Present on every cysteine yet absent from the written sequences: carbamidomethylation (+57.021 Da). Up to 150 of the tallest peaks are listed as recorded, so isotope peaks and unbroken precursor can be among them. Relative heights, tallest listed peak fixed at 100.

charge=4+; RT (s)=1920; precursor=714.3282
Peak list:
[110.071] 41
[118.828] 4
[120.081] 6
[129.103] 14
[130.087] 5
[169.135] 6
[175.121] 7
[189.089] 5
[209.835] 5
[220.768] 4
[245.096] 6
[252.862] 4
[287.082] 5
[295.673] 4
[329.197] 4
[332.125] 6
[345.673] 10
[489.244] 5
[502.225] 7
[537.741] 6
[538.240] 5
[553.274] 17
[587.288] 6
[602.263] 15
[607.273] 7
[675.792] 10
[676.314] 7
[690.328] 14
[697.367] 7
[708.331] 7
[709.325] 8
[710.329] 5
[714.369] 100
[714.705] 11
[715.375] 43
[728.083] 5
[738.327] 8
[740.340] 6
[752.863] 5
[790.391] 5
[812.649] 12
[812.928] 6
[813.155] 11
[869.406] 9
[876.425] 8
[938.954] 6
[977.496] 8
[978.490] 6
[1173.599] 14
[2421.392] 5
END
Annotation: 175.121 (y1 +R); 553.274 (y5); 690.328 (y6 +H); 345.673 (y6^2+); 876.425 (y8 +SV); 977.496 (y9 +T); 489.244 (y9^2+); 1173.599 (y11 +PV); 752.863 (y14^2+ +PM[Oxidation]S); 738.327 (b7); 502.225 (b9^2+ +HQ); 537.741 (b10^2+ +A); 602.263 (b11^2+ +E); 675.792 (b12^2+ +F); 189.089 (a2); 245.096 (int PM[Oxidation]); 332.125 (int PM[Oxidation]S); 110.071 (imm H); 120.081 (imm F); 538.240 (b10^2+ M+1)
Candidate: SEHGAQQHQAEFPM[Oxidation]SPVTSVHGGTYR 0.90
PTMs: oxidation on M14
Elemental formula: C121H180N38O41S
Precursor error: -1.8 ppm
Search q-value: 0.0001
Organism: Homo sapiens
Residues whose order the peaks leave open: S1-Q7, H8-Q9, P13-S15, P16-V17, S19-V20, G22-Y25

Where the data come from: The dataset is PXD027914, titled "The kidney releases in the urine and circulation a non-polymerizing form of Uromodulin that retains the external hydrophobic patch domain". Material from Homo sapiens was analysed. Recorded for this sample: material: urine; method: Orbitrap Exploris 480, FAIMS 3 compensation voltages, 180 min gradient. The protein sample was treated with trypsin for digestion. The technique used to fragment the peptides was HCD.